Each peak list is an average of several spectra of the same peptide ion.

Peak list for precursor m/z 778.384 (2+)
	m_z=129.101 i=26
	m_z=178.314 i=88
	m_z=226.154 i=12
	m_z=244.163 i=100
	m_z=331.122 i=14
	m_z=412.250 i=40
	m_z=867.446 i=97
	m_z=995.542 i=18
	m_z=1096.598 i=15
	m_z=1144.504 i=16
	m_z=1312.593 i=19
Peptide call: SGGEETKPTEQPAPK 90%
PTMs: none; Molecular formula: C65H106N18O26; Calculated mass: 1554.7526 Da; Intensity explained: 80%; Bonds covered: 6 of 14; Order not fixed by the main ion series: S1-E4, P8-Q11, P12-A13, P14-K15
Assigned peaks:
* 244.163 = y2
* 867.446 = y8
* 412.250 = y4
* 129.101 = y1-H2O
* 1312.593 = b13
* 995.542 = y9
* 1144.504 = b11
* 1096.598 = y10
* 331.122 = b4
* 226.154 = y2-H2O

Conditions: The material is from Escherichia coli. Ion dissociation was performed by HCD.